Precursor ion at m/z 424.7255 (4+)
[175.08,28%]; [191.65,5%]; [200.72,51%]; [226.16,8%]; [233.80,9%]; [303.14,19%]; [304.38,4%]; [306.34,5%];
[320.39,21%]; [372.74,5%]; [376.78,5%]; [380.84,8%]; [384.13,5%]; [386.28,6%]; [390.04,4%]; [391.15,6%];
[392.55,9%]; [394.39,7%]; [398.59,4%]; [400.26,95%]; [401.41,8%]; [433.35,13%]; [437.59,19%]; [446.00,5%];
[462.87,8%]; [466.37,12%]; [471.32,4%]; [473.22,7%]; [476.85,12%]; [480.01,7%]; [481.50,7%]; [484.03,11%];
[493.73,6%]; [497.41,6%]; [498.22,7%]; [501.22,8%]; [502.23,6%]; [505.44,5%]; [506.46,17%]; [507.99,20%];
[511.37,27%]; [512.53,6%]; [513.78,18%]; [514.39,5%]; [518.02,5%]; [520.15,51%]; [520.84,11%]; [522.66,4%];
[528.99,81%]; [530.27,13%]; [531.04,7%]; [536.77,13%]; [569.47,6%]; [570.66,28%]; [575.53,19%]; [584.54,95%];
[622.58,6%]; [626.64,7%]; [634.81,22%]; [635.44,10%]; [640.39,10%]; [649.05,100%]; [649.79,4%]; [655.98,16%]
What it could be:
1) ASARPRPESSQEPKR	99%
Elemental formula: C69H118N26O24 | Theoretical neutral mass: 1694.8812 Da | Bonds covered: 9 of 14 | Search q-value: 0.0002 | Measured neutral mass: 1694.873 Da | Order not shown by the fragments: A1-R4, P5-R6, P7-E8
Interpreted peaks:
[175.08,28%] y1; [191.65,5%] ?; [200.72,51%] y3²⁺; [226.16,8%] ?; [233.80,9%] ?; [303.14,19%] y2; [304.38,4%] ?; [306.34,5%] ?;
[320.39,21%] b6²⁺; [372.74,5%] ?; [376.78,5%] ?; [380.84,8%] ?; [384.13,5%] ?; [386.28,6%] b4; [390.04,4%] ?; [391.15,6%] ?;
[392.55,9%] ?; [394.39,7%] ?; [398.59,4%] ?; [400.26,95%] y3; [401.41,8%] y3 isotope; [433.35,13%] b8²⁺; [437.59,19%] ?; [446.00,5%] ?;
[462.87,8%] ?; [466.37,12%] ?; [471.32,4%] ?; [473.22,7%] ?; [476.85,12%] b9²⁺; [480.01,7%] ?; [481.50,7%] ?; [484.03,11%] ?;
[493.73,6%] ?; [497.41,6%] ?; [498.22,7%] ?; [501.22,8%] ?; [502.23,6%] ?; [505.44,5%] ?; [506.46,17%] ?; [507.99,20%] ?;
[511.37,27%] b10-H2O²⁺ or y4-H2O; [512.53,6%] ?; [513.78,18%] ?; [514.39,5%] ?; [518.02,5%] ?; [520.15,51%] b10²⁺; [520.84,11%] ?; [522.66,4%] ?;
[528.99,81%] y9²⁺ or y4; [530.27,13%] ?; [531.04,7%] ?; [536.77,13%] ?; [569.47,6%] ?; [570.66,28%] ?; [575.53,19%] ?; [584.54,95%] b11²⁺;
[622.58,6%] ?; [626.64,7%] ?; [634.81,22%] ?; [635.44,10%] ?; [640.39,10%] ?; [649.05,100%] b12²⁺; [649.79,4%] ?; [655.98,16%] y11²⁺

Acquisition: Species listed for the study: Mus musculus and Rattus norvegicus. Conditions of this sample: method: Orbitrap Elite, nanoLC-MS/MS, CID top-10, positive; genotype: wild type; treatment: affinity purification with anti-GluA1-4 antibody mix. Peptides were generated by digestion with trypsin. Spectra were acquired by CID fragmentation. MS2 resolution: low (0.5 m/z tolerance).